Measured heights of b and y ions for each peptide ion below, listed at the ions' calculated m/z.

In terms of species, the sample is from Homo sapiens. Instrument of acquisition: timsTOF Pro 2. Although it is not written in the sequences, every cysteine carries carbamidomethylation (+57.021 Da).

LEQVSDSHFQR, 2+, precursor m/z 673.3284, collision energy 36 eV
[371.19, 60] <b3>;
[450.25, 70] <y3>;
[470.26, 70] <b4>;
[557.29, 74] <b5>;
[674.34, 100] <y5>;
[789.36, 52] <y6>;
[876.40, 54] <y7>;
[975.46, 12] <y8>;
[1103.52, 5] <y9>

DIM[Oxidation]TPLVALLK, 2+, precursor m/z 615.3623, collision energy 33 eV
[376.15, 73] <b3>;
[444.32, 65] <y4>;
[477.20, 6] <b4>;
[543.39, 72] <y5>;
[656.47, 76] <y6>;
[753.52, 100] <y7>;
[854.57, 58] <y8>;
[1001.61, 28] <y9>

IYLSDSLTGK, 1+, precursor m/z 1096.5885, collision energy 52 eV
[305.18, 40] <y3>;
[418.27, 100] <y4>;
[620.33, 80] <y6>;
[679.33, 98] <b6>;
[792.41, 51] <b7>;
[893.46, 23] <b8>

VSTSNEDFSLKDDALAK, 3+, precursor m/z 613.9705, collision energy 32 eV
[402.27, 55] <y4>;
[517.30, 100] <y5>;
[611.82, 25] <y11^2+>;
[632.33, 99] <y6>;
[676.34, 49] <y12^2+>;
[733.36, 64] <y13^2+>;
[755.34, 71] <b14^2+>;
[760.42, 49] <y7>;
[776.88, 69] <y14^2+>;
[827.40, 73] <y15^2+>;
[870.92, 79] <y16^2+>;
[873.50, 49] <y8>;
[960.54, 51] <y9>

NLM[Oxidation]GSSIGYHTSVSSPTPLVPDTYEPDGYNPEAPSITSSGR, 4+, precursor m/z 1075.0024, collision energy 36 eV
[402.71, 100] <y8^2+>;
[406.20, 64] <y4>;
[507.25, 65] <y5>;
[519.22, 51] <b5>;
[551.28, 80] <y11^2+>;
[606.26, 38] <b6>;
[608.30, 53] <y12^2+>;
[682.32, 59] <b13^2+>;
[707.37, 56] <y7>;
[719.34, 14] <b7>;
[725.84, 64] <b14^2+>;
[769.35, 76] <b15^2+>;
[776.36, 55] <b8>;
[804.42, 65] <y8>;
[824.38, 66] <y16^2+>;
[868.40, 65] <b17^2+>;
[875.46, 43] <y9>;
[1023.00, 77] <b20^2+>;
[1071.53, 23] <b21^2+>;
[1101.55, 30] <y11>;
[1127.00, 60] <y21^2+>;
[1215.60, 58] <y12>;
[1261.10, 56] <b24^2+>;
[1325.62, 57] <b25^2+>

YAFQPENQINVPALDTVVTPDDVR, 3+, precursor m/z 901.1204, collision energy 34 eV
[235.11, 90] <b2>;
[274.19, 50] <y2>;
[382.18, 68] <b3>;
[510.23, 59] <b4>;
[601.29, 100] <y5>;
[607.29, 47] <b5>;
[615.32, 54] <y11^2+>;
[699.37, 94] <y13^2+>;
[702.34, 72] <y6>;
[736.33, 56] <b6>;
[748.90, 42] <y14^2+>;
[801.41, 100] <y7>;
[805.92, 70] <y15^2+>;
[850.37, 51] <b7>;
[900.48, 36] <y8>;
[978.43, 34] <b8>;
[1001.53, 34] <y9>;
[1096.56, 47] <y20^2+>;
[1116.55, 37] <y10>;
[1205.56, 32] <b10>;
[1229.64, 47] <y11>;
[1304.63, 63] <b11>